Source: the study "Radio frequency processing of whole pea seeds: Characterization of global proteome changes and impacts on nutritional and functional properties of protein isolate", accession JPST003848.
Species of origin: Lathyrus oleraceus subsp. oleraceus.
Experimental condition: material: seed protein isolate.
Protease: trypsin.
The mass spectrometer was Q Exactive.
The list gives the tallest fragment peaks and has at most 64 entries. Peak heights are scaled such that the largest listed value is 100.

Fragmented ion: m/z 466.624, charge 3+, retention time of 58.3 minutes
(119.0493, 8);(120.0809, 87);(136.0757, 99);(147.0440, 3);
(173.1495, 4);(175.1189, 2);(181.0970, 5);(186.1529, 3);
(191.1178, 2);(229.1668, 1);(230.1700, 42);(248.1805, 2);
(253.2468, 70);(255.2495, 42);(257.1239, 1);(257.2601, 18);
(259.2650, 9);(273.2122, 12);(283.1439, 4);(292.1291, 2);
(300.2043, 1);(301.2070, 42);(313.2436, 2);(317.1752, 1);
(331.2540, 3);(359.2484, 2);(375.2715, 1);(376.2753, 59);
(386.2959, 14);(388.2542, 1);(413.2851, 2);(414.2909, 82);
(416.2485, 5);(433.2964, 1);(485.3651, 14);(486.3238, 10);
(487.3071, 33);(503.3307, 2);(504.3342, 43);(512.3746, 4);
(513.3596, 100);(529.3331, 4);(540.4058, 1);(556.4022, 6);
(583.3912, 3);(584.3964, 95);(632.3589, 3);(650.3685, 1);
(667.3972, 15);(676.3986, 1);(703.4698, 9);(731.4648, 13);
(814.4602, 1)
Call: (+229.16)-ALVAFYQK(+229.16) (0.99)
Elemental formula: C62[13C]8H110N12[15N]2O15; Calculated monoisotopic mass: 1396.8484 Da; Precursor neutral mass: 1396.850 Da; Order not fixed by the main ion series: none
What each peak is:
  376.2753 y1
  504.3342 y2
  667.3972 y3
  814.4602 y4
  301.2070 b1
  414.2909 b2
  513.3596 b3
  584.3964 b4
  731.4648 b5
  359.2484 y1-NH3
  486.3238 y2-H2O
  487.3071 y2-NH3
  650.3685 y3-NH3
  273.2122 a1
  386.2959 a2
  485.3651 a3
  556.4022 a4
  703.4698 a5
  292.1291 YQ internal
  120.0809 imm(F)
  136.0757 imm(Y)
  230.1700 intact tag